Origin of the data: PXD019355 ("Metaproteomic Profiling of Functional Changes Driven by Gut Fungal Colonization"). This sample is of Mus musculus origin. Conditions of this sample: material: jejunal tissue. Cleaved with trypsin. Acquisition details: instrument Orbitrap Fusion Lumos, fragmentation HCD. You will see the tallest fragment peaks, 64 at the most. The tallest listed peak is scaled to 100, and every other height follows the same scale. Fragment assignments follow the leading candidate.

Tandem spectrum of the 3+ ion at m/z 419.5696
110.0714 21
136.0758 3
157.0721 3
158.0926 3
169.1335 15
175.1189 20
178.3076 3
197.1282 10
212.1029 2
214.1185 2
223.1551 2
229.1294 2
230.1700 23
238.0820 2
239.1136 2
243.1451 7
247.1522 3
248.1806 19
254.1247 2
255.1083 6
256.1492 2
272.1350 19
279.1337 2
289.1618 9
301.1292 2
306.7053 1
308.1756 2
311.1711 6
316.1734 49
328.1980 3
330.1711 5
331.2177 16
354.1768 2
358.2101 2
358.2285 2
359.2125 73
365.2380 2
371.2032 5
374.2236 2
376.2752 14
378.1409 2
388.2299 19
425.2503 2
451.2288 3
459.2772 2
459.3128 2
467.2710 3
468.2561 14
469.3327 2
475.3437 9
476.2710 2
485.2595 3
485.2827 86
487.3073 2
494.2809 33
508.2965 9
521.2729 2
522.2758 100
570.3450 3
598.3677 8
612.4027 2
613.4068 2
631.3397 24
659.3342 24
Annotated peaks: y1 175.1189, y2 289.1618, y3 388.2299, y4 485.2827, y4^2 243.1451, y5 598.3677, b1 359.2125, b2 522.2758, b3 659.3342, b3^2 330.1711, y1-17 158.0926, y2-17 272.1350, y3-17 371.2032, y4-18 467.2710, y4-17 468.2561, a1 331.2177, a2 494.2809, a3 631.3397, int. PV-28 169.1335, int. PV 197.1282, int. VN 214.1185, int. YH 301.1292, int. PVN 311.1711, imm(H) 110.0714, imm(Y) 136.0758, tag ion 230.1700
Best match: [TMT6plex]-EYHLPVNR, probability 99%
Elemental formula: C54[13C]4H90N15[15N]O15 | Precursor error: -0.5 ppm | Cleavages seen: 7 of 7 | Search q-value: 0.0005 | From protein: Galactose mutarotase (Galm, Q8K157) | Position in protein: 94-101 | Order not fixed by the main ion series: none